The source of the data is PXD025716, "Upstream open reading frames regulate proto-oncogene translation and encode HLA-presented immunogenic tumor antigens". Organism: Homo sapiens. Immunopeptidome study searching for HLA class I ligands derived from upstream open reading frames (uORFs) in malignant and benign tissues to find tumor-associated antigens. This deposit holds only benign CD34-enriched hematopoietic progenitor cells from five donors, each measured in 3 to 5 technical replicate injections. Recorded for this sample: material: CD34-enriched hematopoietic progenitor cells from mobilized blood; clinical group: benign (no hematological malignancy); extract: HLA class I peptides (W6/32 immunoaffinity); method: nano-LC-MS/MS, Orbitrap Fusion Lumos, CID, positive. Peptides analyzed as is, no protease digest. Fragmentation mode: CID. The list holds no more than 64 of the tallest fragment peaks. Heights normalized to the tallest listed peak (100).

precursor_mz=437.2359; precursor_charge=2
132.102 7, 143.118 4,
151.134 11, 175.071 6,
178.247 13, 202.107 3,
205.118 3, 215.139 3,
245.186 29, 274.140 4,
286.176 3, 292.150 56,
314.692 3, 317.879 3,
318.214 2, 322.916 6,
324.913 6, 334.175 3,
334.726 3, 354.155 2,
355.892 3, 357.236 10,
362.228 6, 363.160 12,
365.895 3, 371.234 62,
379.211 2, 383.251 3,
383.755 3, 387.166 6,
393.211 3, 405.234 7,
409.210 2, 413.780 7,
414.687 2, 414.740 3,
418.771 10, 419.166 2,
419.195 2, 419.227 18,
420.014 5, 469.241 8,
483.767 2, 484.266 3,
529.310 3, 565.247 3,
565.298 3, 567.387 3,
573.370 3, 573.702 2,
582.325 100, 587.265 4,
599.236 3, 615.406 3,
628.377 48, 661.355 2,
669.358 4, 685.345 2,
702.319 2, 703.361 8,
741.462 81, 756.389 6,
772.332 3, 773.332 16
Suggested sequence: GLPSNISSV
Est. probability: 0.98
Modifications: none
Elemental formula: C37H64N10O14
Calculated mass: 872.4603 Da
Explained intensity: 31%
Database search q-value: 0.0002
Neutral mass: 872.457 Da
Residues the ladder does not order: G1-L2, P3-N5
Assigned peaks: 205.118 is y2, 292.150 is y3, 405.234 is y4, 703.361 is y7, 469.241 is b5, 582.325 is b6, 669.358 is b7, 756.389 is b8, 274.140 is y3-H2O, 685.345 is y7-H2O, 565.298 is b6-NH3, 143.118 is a2
Likely co-fragmented peptide: TRISAVLL (2+, m/z 436.78): 132.102 is y1, 245.186 is y2, 529.310 is b5, 615.406 is y6, 628.377 is b6, 741.462 is b7